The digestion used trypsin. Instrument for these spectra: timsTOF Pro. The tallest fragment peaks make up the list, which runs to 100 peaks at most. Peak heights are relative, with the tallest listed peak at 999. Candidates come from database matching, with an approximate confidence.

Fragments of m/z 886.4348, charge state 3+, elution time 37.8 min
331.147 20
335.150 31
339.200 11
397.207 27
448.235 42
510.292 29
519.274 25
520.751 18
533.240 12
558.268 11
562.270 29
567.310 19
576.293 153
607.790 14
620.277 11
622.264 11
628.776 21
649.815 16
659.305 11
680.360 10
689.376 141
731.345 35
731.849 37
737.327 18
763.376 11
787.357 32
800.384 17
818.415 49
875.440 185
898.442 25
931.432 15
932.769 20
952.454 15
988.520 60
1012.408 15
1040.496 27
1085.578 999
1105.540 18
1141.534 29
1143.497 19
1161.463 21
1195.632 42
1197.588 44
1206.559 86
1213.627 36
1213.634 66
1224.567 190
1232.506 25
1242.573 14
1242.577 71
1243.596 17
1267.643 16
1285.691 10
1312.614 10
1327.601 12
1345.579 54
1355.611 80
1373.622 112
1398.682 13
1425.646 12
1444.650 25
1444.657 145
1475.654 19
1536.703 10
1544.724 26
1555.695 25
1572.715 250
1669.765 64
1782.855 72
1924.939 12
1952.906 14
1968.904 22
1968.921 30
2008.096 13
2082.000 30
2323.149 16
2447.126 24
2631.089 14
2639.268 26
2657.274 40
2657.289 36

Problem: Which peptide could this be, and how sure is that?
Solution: LVAC[Carbamidomethyl]VHGDTSTTMAQPLGEIGAIC[Carbamidomethyl]R
Estimated probability: 99%

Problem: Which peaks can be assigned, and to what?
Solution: [(335.150, "y2"), (448.235, "y3"), (519.274, "y4"), (576.293, "y5"), (689.376, "y6"), (818.415, "y7"), (875.440, "y8"), (988.520, "y9"), (1085.578, "y10"), (1213.634, "y11"), (680.360, "b6"), (1040.496, "b10"), (520.751, "b10^2"), (1141.534, "b11"), (1242.577, "b12"), (1373.622, "b13"), (1444.657, "b14"), (1572.715, "b15"), (1669.765, "b16"), (1782.855, "b17"), (1968.921, "b19"), (2082.000, "b20"), (1105.540, "b22^2"), (2323.149, "b23"), (1195.632, "y11-18"), (1267.643, "y12-17"), (1398.682, "y13-17"), (952.454, "y18-17^2"), (562.270, "b11-18^2"), (1224.567, "b12-18"), (1355.611, "b13-18"), (1555.695, "b15-17"), (1544.724, "a15"), (2657.289, "parent"), (331.147, "int(VAC[Carbamidomethyl])"), (339.200, "int(QPL)"), (397.207, "int(PLGE)"), (510.292, "int(PLGEI)"), (567.310, "int(PLGEIG)")]

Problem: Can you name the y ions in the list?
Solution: y2, y3, y4, y5, y6, y7, y8, y9, y10 and y11.